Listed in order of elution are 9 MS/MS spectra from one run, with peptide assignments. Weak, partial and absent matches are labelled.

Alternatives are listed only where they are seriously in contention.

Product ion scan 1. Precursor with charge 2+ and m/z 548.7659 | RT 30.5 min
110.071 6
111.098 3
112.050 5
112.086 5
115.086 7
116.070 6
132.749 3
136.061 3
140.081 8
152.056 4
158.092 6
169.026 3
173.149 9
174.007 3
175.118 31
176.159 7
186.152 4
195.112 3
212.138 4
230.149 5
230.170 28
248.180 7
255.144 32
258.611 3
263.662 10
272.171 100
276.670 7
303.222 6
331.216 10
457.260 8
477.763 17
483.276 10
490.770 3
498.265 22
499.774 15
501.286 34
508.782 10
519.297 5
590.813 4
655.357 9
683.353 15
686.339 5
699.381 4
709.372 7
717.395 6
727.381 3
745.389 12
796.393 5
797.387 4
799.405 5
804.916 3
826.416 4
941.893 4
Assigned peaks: 175.118 y1 +R; 272.171 y2 +P; 498.265 y4 +PE; 331.216 b1 +[TMT6plex]-T; 158.092 y1-17; 255.144 y2-17; 501.286 b3-98; 727.381 b5-98; 303.222 a1; 499.774 prec-98(2+); 112.086 Imm-R-17; 230.170 cleaved tag
Call: [TMT6plex]-TTS[Phospho]PEPR
Confidence in the match: likely, 80%
Could also be: [TMT6plex]-TT[Phospho]SPEPR (unlikely, 10%); [TMT6plex]-T[Phospho]TSPEPR (unlikely, 5%)
The doubt is over which residue is modified.
Observed mass: 1095.517 Da

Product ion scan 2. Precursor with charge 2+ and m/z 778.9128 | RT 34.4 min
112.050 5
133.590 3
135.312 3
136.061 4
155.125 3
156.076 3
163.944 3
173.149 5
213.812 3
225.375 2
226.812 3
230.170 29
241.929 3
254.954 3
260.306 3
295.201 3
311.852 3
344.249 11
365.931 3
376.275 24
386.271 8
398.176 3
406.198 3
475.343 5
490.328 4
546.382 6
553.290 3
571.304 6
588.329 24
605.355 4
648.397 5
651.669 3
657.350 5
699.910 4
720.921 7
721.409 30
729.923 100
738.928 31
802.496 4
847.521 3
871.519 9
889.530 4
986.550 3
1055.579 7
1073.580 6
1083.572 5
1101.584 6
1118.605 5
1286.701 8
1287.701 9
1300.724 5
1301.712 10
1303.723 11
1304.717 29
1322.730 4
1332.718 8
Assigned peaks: 376.275 y1 +K[TMT6plex]; 475.343 y2 +V; 546.382 y3 +A; 802.496 y5 +QQ; 386.271 b1 +[TMT6plex]-R; 588.329 b3 +SD; 871.519 y6-98; 986.550 y7-98; 1073.580 y8-98; 571.304 b3-17; 657.350 b4-98; 1083.572 b8-98; 729.923 prec-98(2+); 230.170 cleaved tag
Call: [TMT6plex]-RSDS[Phospho]QQAVK[TMT6plex]
Confidence in the match: confident, 99%
Chemical formula: C56[13C]8H112N17[15N]2O23P; Intensity explained: 47%; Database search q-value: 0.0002; Observed mass: 1555.811 Da

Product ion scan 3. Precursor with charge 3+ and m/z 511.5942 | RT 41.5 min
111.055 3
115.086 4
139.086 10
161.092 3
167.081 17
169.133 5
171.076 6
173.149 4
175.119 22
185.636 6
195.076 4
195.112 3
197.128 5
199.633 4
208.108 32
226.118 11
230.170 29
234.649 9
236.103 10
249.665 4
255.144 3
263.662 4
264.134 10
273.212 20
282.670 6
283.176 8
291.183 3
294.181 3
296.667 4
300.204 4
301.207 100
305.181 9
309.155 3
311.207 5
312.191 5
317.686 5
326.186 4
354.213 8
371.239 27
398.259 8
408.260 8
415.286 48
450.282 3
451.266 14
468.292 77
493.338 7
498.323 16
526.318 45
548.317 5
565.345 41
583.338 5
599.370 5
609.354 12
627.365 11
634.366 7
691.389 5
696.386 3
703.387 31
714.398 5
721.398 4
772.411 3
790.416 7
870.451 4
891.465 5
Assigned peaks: 175.119 y1 +R; 371.239 y3 +PV; 468.292 y4 +P; 234.649 y4(2+); 565.345 y5 +P; 283.176 y5(2+); 301.207 b1 +[TMT6plex]-A; 398.259 b2 +P; 526.318 b3 +Q; 627.365 b4 +T; 714.398 b5 +S; 354.213 y3-17; 450.282 y4-18; 451.266 y4-17; 548.317 y5-17; 634.366 y6-98; 317.686 y6-98(2+); 721.398 y7-98; 609.354 b4-18; 696.386 b5-18; 870.451 b7-98; 273.212 a1; 498.323 a3; 599.370 a4; 169.133 int PV-28; 195.112 int PP; 197.128 int PV; 226.118 int PQ; 294.181 int PPV; 230.170 cleaved tag
Call: [TMT6plex]-APQTSSS[Phospho]PPPVR
Confidence in the match: confident, 98%
Chemical formula: C60[13C]4H107N17[15N]O23P; Intensity explained: 64%; Observed mass: 1531.761 Da

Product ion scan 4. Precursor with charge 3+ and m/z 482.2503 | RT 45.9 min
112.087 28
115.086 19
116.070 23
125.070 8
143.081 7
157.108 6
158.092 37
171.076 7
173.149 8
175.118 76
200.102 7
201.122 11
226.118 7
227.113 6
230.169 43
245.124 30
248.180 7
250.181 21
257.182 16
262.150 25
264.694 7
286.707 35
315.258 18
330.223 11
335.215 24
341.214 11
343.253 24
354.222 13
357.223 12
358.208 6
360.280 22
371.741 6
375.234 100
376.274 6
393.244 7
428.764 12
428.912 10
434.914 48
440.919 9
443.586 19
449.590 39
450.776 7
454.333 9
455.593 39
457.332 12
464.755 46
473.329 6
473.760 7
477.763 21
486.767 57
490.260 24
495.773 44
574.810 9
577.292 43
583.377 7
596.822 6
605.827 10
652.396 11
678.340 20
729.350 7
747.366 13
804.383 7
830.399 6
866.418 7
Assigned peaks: 175.118 y1 +R; 262.150 y2 +S; 375.234 y3 +L; 490.260 y4 +D; 577.292 y5 +S; 678.340 y6 +T; 343.253 b1 +[TMT6plex]-L; 250.181 b2(2+) +R; 157.108 y1-18; 158.092 y1-17; 245.124 y2-17; 357.223 y3-18; 358.208 y3-17; 747.366 y7-98; 583.377 b3-17; 335.215 b4-98(2+); 486.767 b7-98(2+); 315.258 a1; 449.590 prec-98(3+); 201.122 int LS; 112.087 Imm-R-17; 230.169 cleaved tag
Call: [TMT6plex]-LRTS[Phospho]TSDLSR
Confidence in the match: probable, 90%
Could also be: [TMT6plex]-LRT[Phospho]STSDLSR (unlikely, 10%)
The doubt is over which residue is modified.
Chemical formula: C53[13C]4H103N17[15N]O23P; Intensity explained: 53%; Observed mass: 1443.729 Da

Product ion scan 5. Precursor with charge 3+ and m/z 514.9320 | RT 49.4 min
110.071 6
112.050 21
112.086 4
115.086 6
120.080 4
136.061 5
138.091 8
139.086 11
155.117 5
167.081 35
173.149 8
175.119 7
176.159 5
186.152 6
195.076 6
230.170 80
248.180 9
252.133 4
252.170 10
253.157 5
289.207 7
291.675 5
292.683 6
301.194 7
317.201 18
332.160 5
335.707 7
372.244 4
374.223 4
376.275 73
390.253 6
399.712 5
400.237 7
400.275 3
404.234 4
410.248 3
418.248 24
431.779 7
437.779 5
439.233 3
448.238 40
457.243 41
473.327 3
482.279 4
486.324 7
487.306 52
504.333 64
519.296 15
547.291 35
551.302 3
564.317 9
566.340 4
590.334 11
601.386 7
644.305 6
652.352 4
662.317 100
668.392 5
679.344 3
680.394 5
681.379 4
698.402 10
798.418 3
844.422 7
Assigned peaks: 376.275 y1 +K[TMT6plex]; 504.333 y2 +Q; 601.386 y3 +P; 301.194 y3(2+); 317.201 b1 +[TMT6plex]-S; 418.248 b2 +T; 547.291 b3 +E; 662.317 b4 +D; 486.324 y2-18; 487.306 y2-17; 292.683 y3-17(2+); 335.707 y4-98(2+); 400.237 b2-18; 644.305 b4-18; 844.422 b6-98; 289.207 a1; 390.253 a2; 519.296 a3; 230.170 cleaved tag
Call: [TMT6plex]-STEDLS[Phospho]PQK[TMT6plex]
Confidence in the match: confident, 99%
Chemical formula: C57[13C]8H110N13[15N]2O25P; Intensity explained: 59%; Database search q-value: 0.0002; Observed mass: 1541.774 Da

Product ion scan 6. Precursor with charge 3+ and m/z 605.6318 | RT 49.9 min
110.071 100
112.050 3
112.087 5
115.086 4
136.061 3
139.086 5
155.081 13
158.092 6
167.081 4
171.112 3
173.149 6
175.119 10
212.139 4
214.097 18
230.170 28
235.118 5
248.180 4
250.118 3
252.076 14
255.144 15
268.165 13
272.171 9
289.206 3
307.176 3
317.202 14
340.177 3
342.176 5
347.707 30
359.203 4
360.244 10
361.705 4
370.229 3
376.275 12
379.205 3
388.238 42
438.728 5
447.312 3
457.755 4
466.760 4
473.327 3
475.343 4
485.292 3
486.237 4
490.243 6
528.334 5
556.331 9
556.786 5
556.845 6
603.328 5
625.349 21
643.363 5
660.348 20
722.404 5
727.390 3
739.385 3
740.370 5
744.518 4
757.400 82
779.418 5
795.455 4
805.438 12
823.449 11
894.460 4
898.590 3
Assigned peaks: 175.119 y1 +R; 272.171 y2 +P; 359.203 y3 +S; 490.243 y4 +M; 603.328 y5 +L; 660.348 y6 +G; 757.400 y7 +P; 379.205 y7(2+); 894.460 y8 +H; 317.202 b1 +[TMT6plex]-S; 388.238 b2 +A; 485.292 b3 +P; 556.331 b4 +A; 158.092 y1-17; 255.144 y2-17; 342.176 y3-17; 739.385 y7-18; 740.370 y7-17; 438.728 y8-18(2+); 370.229 b2-18; 625.349 b5-98; 722.404 b6-98; 823.449 b7-98; 289.206 a1; 360.244 a2; 528.334 a4; 155.081 int PG; 171.112 int GL; 235.118 int HP; 268.165 int PGL; 486.237 int PGLMS; 110.071 Imm-H; 112.087 Imm-R-17; 230.170 cleaved tag
Call: [TMT6plex]-SAPAS[Phospho]PTHPGLMSPR
Confidence in the match: likely, 80%
Could also be: [TMT6plex]-SAPASPT[Phospho]HPGLMSPR (unlikely, 15%)
The doubt is over which residue is modified.
Observed mass: 1813.874 Da

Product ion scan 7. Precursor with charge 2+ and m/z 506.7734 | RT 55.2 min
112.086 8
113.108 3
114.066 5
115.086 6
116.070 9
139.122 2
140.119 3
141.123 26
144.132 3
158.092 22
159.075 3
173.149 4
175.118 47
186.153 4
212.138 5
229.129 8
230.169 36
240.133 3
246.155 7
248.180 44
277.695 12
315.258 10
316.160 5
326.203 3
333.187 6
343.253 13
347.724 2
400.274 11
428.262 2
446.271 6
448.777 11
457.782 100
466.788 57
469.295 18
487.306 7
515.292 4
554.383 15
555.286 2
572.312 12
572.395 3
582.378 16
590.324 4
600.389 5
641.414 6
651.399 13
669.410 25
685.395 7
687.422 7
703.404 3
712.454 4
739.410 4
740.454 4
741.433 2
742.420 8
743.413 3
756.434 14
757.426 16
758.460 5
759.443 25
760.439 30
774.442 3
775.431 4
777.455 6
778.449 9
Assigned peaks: 175.118 y1 +R; 246.155 y2 +A; 333.187 y3 +S; 446.271 y4 +L; 343.253 b1 +[TMT6plex]-L; 400.274 b2 +G; 158.092 y1-17; 229.129 y2-17; 316.160 y3-17; 428.262 y4-18; 515.292 y5-98; 572.312 y6-98; 469.295 b3-98; 582.378 b4-98; 669.410 b5-98; 740.454 b6-98; 315.258 a1; 457.782 prec-98(2+); 159.075 int SA; 112.086 Imm-R-17; 230.169 cleaved tag
Call: [TMT6plex]-LGS[Phospho]LSAR
Confidence in the match: confident, 99%
Chemical formula: C37[13C]4H75N11[15N]O15P; Intensity explained: 47%; Observed mass: 1011.532 Da

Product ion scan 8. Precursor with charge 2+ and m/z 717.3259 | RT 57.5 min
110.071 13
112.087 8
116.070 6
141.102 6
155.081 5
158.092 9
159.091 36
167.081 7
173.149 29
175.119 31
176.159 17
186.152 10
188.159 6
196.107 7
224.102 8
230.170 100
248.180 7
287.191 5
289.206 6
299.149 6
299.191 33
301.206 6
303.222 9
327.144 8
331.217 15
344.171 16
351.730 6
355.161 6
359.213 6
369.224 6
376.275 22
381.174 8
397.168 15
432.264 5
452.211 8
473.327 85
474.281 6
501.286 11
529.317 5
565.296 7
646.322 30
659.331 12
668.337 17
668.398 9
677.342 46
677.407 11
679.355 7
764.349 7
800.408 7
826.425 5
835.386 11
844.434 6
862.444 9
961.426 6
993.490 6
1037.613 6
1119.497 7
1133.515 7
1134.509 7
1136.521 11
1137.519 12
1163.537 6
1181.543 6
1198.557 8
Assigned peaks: 175.119 y1 +R; 764.349 y7; 835.386 y8 +A; 331.217 b1 +[TMT6plex]-T; 432.264 b2 +T; 158.092 y1-17; 344.171 y2-17; 501.286 b3-98; 844.434 b8-98; 303.222 a1; 668.337 prec-98(2+); 112.087 Imm-R-17; 159.091 Imm-W; 230.170 cleaved tag
Call: [TMT6plex]-TTS[Phospho]AGTGGMWR
Confidence in the match: probable, 95%
Chemical formula: C54[13C]4H94N16[15N]O21PS; Intensity explained: 33%; Observed mass: 1432.637 Da

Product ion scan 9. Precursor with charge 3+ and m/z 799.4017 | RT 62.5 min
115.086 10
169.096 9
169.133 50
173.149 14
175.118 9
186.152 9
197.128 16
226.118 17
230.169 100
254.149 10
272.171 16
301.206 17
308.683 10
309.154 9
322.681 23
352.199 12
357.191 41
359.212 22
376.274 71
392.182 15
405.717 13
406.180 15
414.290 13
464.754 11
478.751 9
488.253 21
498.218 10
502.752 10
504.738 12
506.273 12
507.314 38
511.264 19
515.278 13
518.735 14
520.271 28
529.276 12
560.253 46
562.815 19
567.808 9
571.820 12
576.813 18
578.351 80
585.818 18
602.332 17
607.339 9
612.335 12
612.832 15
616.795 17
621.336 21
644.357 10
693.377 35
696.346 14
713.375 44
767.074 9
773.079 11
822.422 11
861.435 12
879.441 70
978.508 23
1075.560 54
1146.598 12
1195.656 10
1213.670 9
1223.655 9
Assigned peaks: 376.274 y1 +K[TMT6plex]; 507.314 y2 +M; 578.351 y3 +A; 693.377 y4 +D; 822.422 y5 +E; 879.441 y6 +G; 978.508 y7 +V; 1075.560 y8 +P; 1146.598 y9 +A; 359.212 b1 +[TMT6plex]-E; 488.253 b2 +E; 644.357 b3 +R; 322.681 b3(2+); 406.180 b4(2+) +S[Phospho]; 518.735 b6(2+) +PQ; 861.435 y6-18; 529.276 y8-18(2+); 621.336 y10-18(2+); 713.375 b4-98; 357.191 b4-98(2+); 405.717 b5-98(2+); 520.271 b7-98(2+); 560.253 b7-18(2+); 576.813 b8-98(2+); 616.795 b8-18(2+); 1223.655 b9-98; 612.335 b9-98(2+); 169.096 int AP; 169.133 int PV-28; 197.128 int PV; 226.118 int PQ; 254.149 int PVG; 498.218 int PVGED; 230.169 cleaved tag; 612.832 b9-98(2+) isotope
Call: [TMT6plex]-EERS[Phospho]PQTLAPVGEDAMK[TMT6plex]
Confidence in the match: confident, 99%
Chemical formula: C93[13C]8H169N24[15N]2O36PS; Intensity explained: 74%; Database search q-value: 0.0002; Observed mass: 2395.183 Da

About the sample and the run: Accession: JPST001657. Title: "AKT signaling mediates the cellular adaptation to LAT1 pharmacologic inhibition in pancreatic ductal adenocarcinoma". The sample derives from Homo sapiens. The study asks how pancreatic cancer cells adapt to pharmacologic inhibition of the amino acid transporter LAT1. MIA PaCa-2 cells were treated with the LAT1 inhibitor JPH203, and a second experiment combined it with the AKT inhibitor MK-2206. Each experiment is one TMT-multiplexed set: the phosphoproteomics set was enriched by IMAC and run as several fractions, and the combination set was run as two runs. Digested with trypsin. Run on Q Exactive.